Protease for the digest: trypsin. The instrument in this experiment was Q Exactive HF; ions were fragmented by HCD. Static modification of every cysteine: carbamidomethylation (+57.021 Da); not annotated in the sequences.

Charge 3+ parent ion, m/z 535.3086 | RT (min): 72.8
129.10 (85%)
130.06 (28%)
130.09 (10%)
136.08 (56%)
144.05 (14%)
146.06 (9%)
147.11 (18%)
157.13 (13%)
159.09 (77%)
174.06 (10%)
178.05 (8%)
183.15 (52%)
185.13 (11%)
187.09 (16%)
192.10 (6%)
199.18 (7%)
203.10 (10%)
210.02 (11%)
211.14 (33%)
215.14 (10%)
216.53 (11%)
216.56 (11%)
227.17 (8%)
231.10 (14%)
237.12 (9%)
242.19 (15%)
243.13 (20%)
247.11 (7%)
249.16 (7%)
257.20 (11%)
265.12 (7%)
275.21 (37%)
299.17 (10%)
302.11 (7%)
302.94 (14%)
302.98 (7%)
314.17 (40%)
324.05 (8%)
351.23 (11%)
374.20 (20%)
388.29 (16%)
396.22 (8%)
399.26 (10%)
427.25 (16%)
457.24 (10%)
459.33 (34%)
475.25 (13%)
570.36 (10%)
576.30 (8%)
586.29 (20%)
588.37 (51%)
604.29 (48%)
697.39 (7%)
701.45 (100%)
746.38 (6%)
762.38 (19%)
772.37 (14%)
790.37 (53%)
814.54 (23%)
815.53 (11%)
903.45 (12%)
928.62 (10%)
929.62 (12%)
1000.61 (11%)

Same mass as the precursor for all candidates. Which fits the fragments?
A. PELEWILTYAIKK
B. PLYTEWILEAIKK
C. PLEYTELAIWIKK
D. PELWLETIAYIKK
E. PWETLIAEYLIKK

Candidate B: PLYTEWILEAIKK. Looking at matched b and y ions, we get 4 for A, 16 for B, 7 for C, 3 for D and 3 for E.

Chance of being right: 0.99
Fragment matches: 129.10 is y1-H2O+ | 130.09 is y1-NH3+ | 136.08 is immonium Y | 147.11 is y1+ | 157.13 is internal AI-CO | 159.09 is immonium W | 183.15 is a2+ | 185.13 is internal AI | 199.18 is internal IL-CO | 203.10 is internal TE-CO | 211.14 is b2+ | 215.14 is internal LE-CO | 227.17 is internal IL | 231.10 is internal TE | 237.12 is internal YT-CO | 242.19 is internal IK | 243.13 is internal LE | 247.11 is internal YT-H2O | 257.20 is y2-H2O+ | 265.12 is internal YT | 275.21 is y2+ | 314.17 is internal LEA | 351.23 is y6++ | 374.20 is b3+ | 388.29 is y3+ | 399.26 is y7-NH3++ | 427.25 is internal ILEA | 457.24 is b4-H2O+ | 459.33 is y4+ | 475.25 is b4+ | 570.36 is y5-H2O+ | 576.30 is a5+ | 586.29 is b5-H2O+ | 588.37 is y5+ | 604.29 is b5+ | 697.39 is y11++ | 701.45 is y6+ | 762.38 is a6+ | 772.37 is b6-H2O+ | 790.37 is b6+ | 814.54 is y7+ | 903.45 is b7+ | 1000.61 is y8+